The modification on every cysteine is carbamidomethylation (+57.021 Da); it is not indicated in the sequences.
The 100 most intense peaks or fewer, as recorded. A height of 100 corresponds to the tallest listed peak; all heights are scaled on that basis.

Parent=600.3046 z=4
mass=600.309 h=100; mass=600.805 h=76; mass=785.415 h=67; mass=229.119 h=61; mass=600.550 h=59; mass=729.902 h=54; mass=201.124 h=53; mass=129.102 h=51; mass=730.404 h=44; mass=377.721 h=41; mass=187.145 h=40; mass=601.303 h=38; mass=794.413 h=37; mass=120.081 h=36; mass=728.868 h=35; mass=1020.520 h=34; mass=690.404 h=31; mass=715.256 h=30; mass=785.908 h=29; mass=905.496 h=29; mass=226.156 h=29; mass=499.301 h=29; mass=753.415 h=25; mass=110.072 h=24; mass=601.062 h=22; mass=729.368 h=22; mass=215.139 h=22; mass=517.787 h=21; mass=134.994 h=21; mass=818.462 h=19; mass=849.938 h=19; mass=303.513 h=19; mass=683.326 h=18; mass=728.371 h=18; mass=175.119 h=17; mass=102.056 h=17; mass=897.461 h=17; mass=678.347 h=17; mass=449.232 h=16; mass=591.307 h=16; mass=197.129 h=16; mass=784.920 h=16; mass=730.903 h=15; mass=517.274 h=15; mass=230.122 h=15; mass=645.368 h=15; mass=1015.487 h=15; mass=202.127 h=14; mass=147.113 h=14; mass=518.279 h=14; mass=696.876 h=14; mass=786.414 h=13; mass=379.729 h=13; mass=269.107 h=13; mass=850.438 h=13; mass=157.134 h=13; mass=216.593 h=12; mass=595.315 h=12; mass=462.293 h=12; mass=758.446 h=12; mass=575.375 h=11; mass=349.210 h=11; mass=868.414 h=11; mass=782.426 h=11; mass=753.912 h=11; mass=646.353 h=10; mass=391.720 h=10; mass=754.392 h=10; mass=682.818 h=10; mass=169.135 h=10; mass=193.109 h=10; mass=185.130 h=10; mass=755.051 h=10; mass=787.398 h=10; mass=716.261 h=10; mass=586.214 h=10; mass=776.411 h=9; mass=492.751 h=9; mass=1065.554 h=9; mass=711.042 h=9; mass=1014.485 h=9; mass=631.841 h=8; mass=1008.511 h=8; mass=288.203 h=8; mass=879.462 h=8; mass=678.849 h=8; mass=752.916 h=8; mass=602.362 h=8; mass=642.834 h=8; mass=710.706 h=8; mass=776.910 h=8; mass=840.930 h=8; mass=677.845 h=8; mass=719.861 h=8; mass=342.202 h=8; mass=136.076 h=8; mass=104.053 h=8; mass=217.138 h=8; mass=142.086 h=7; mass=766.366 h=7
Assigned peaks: 102.056 is imm E | 104.053 is imm M | 110.072 is imm H | 120.081 is imm F | 175.119 is y1 | 269.107 is b2 | 379.729 is y6^2+ | 517.274 is y4 | 517.787 is y8^2+ | 586.214 is b5 | 631.841 is y10^2+ | 645.368 is y5 | 682.818 is b12^2+ | 710.706 is y18^3+ | 711.042 is y18^3+ 13C | 715.256 is b6 | 716.261 is b6 13C | 729.902 is y12^2+ | 730.404 is y12^2+ 13C | 730.903 is y12^2+ 13C2 | 754.392 is y19^3+ | 758.446 is y6 | 868.414 is b15-H2O^2+ | 1065.554 is y18^2+
Hits:
#1 HMGMEEPKPVIDFELKENVR	0.99
Elemental formula: C105H168N28O32S2
Theoretical neutral mass: 2397.1821 Da
Precursor error: +3.0 ppm
Cleavages seen: 11 of 19
Precursor neutral mass: 2397.189 Da
Order not fixed by the main ion series: G3-E5, P7-K8, P9-V10, I11-D12, F13-E14, E17-V19

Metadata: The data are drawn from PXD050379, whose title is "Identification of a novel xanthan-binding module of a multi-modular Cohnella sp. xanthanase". The specimen is from Cohnella sp. Digestion enzyme: trypsin. Setup: Q Exactive HF, HCD.